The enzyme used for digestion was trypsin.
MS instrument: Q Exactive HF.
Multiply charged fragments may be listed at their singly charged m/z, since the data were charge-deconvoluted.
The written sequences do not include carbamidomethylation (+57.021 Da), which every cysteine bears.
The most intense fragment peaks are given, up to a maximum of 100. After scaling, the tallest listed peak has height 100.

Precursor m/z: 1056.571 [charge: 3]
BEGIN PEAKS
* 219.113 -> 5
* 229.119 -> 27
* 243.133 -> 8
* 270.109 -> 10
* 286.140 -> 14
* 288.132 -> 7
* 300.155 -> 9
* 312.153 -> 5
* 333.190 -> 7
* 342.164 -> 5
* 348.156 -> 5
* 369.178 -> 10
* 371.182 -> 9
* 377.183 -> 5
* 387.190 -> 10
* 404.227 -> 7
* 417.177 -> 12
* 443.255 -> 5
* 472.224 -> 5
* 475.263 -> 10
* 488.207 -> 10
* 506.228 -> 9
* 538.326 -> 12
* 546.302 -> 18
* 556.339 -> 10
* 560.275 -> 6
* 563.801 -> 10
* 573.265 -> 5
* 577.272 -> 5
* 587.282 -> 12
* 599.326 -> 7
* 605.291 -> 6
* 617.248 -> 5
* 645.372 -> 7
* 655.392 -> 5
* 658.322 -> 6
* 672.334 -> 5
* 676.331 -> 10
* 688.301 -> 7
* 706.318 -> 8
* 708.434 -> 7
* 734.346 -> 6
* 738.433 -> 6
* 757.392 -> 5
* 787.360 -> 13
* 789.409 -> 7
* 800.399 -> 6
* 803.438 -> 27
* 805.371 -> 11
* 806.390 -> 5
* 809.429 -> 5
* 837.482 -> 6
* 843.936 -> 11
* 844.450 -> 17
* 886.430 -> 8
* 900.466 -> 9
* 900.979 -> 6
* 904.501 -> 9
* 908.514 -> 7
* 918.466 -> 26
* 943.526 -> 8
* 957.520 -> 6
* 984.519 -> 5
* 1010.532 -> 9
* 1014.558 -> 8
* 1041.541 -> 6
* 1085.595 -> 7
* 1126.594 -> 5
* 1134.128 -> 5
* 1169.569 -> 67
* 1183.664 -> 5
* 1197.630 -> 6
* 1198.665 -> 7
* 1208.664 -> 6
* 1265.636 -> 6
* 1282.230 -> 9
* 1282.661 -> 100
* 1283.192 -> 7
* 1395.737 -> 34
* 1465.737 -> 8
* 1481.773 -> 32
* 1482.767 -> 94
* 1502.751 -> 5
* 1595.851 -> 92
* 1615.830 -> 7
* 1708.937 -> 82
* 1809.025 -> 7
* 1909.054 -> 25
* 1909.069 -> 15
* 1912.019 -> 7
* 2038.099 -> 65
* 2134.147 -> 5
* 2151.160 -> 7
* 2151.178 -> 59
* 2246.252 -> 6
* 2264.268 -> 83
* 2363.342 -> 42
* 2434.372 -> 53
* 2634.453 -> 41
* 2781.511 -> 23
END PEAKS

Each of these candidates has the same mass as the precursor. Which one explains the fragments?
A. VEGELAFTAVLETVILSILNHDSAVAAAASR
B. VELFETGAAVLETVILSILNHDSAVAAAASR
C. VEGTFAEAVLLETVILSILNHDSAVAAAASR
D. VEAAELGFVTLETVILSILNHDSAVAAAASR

C. Matched b and y ions stand at 19 for A, 18 for B, 28 for C and 20 for D.

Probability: 0.99
Peak annotations:
int. FA: 219.113
b2: 229.119
int. LE: 243.133
b3: 286.140
int. EAV: 300.155
y3: 333.190
int. FAE: 348.156
b4-H2O: 369.178
int. GTFA: 377.183
b4: 387.190
y4: 404.227
y5: 475.263
y6: 546.302
b6-H2O: 587.282
b6: 605.291
y7: 645.372
b7: 734.346
b8-H2O: 787.360
y9: 803.438
b8: 805.371
b9-H2O: 886.430
y10-H2O: 900.466
y18++: 904.501
y10: 918.466
y12: 1169.569
y13-NH3: 1265.636
y13: 1282.661
y14: 1395.737
y15-NH3: 1465.737
y15: 1482.767
y16: 1595.851
y17: 1708.937
y19: 1909.054
y20: 2038.099
y21-NH3: 2134.147
y21: 2151.178
y22-H2O: 2246.252
y22: 2264.268
y23: 2363.342
y24: 2434.372
y26: 2634.453
y27: 2781.511